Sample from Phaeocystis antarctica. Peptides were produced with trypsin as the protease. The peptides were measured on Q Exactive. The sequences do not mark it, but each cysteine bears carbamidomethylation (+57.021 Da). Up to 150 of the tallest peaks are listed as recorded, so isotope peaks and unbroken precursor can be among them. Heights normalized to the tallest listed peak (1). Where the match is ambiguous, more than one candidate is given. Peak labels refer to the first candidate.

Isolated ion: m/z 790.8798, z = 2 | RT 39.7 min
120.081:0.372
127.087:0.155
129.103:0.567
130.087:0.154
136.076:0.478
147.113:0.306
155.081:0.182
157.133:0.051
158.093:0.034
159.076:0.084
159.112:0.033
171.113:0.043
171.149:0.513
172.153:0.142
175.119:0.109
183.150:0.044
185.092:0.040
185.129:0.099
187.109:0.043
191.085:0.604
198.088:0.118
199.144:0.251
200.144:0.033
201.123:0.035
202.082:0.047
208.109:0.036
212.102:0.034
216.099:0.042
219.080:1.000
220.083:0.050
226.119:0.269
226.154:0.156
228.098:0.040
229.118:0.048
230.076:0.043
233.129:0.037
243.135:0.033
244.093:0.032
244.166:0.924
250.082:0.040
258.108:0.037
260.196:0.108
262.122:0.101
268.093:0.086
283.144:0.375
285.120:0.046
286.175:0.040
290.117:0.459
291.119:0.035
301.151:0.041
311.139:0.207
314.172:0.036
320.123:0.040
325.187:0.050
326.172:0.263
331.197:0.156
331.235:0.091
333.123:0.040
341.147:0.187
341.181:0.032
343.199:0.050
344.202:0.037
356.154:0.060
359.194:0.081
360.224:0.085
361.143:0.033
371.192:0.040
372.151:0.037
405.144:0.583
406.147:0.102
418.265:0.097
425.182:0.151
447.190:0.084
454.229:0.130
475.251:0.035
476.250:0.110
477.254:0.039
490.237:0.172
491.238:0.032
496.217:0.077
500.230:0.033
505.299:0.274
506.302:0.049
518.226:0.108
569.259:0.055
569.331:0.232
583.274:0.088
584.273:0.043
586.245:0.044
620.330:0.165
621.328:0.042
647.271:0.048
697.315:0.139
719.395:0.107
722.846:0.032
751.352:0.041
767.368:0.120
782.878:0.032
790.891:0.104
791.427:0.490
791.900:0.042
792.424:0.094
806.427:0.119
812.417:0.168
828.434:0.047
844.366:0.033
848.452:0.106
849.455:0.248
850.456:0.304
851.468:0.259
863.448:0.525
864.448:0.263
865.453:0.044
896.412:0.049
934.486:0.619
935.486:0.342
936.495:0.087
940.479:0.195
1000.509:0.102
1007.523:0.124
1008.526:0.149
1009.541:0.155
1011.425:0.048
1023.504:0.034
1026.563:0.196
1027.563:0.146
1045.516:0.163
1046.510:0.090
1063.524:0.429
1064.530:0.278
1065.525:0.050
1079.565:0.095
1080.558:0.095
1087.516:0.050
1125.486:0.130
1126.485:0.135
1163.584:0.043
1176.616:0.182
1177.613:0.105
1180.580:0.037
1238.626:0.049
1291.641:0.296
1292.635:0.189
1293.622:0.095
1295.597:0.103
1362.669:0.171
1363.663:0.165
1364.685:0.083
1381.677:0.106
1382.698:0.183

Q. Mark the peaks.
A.
* 147.113 = y1
* 260.196 = y2
* 331.235 = y3
* 418.265 = y4
* 505.299 = y5
* 620.330 = y6
* 719.395 = y7
* 806.427 = y8
* 863.448 = y9
* 934.486 = y10
* 1063.524 = y11
* 1176.616 = y12
* 1291.641 = y13
* 1362.669 = y14
* 219.080 = b2
* 290.117 = b3
* 405.144 = b4
* 518.226 = b5
* 647.271 = b6
* 129.103 = y1-H2O
* 130.087 = y1-NH3
* 1045.516 = y11-H2O
* 155.081 = b2-CH4SO
* 226.119 = b3-CH4SO
* 341.147 = b4-CH4SO
* 454.229 = b5-CH4SO
* 583.274 = b6-CH4SO
* 191.085 = a2
* 262.122 = a3
* 490.237 = a5
* 198.088 = AGS-H2O internal
* 216.099 = AGS internal
* 258.108 = AAD internal
* 314.172 = LEA internal
* 359.194 = SSAL internal
* 371.192 = AADL internal
* 220.083 = b2 13C
* 291.119 = b3 13C
* 406.147 = b4 13C
* 491.238 = a5 13C
* 506.302 = y5 13C
* 584.273 = b6-CH4SO 13C
* 621.328 = y6 13C
* 864.448 = y9 13C
* 865.453 = y9 13C2
* 935.486 = y10 13C
* 936.495 = y10 13C2
* 1064.530 = y11 13C
* 1065.525 = y11 13C2
* 1177.613 = y12 13C
* 1292.635 = y13 13C
* 1363.663 = y14 13C

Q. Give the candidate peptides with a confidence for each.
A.
  M(+15.99)AADLEAGSVDSSALK (prob. 0.99)
Probably co-isolated: VVSGGTAGTPYIDNVK (2+, m/z 789.41): b2 199.144, b3 286.175, b4 343.199, y3 360.224, y4 475.251, y7 848.452